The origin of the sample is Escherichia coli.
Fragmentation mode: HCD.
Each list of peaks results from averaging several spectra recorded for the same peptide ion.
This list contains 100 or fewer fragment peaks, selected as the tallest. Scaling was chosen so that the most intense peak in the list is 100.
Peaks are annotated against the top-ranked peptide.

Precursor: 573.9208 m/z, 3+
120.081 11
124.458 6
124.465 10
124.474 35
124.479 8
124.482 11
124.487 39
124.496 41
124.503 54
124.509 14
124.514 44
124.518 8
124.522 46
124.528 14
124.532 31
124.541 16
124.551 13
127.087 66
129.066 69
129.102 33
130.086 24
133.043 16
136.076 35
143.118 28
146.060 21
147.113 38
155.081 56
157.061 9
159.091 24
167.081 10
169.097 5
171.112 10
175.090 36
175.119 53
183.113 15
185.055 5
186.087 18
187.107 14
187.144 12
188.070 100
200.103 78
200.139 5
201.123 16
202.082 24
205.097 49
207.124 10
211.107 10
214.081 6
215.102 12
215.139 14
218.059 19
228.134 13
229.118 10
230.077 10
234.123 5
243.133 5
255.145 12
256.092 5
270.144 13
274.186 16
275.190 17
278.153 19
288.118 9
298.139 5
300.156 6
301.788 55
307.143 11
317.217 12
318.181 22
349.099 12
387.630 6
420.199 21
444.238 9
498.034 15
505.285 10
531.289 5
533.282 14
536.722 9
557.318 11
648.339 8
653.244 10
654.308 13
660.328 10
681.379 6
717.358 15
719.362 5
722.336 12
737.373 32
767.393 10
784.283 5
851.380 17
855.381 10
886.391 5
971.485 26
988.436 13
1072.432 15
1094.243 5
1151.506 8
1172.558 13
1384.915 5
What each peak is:
| m/z | ion |
|---|---|
| 205.10 | y1 +W |
| 318.18 | y2 +I |
| 737.37 | y6 |
| 971.49 | y8 +PH |
| 1172.56 | y10 +SN |
| 129.07 | b2 +GA |
| 200.10 | b3 +A |
| 133.04 | immonium C(cam) |
| 159.09 | immonium W |
Candidate: GAAMGC[Carbamidomethyl]SNPHPHGQIW
Est. probability: 0.90
Modifications: carbamidomethylation on C6
Explained intensity: 17%
Cleavages seen: 7 of 15
Source protein: Galactose-1-phosphate uridylyltransferase (galT, P09148)
Residues: 155-170
Stretches of unproven order: G1-A2, M4-C6, S7-N8, P9-H10, P11-Q14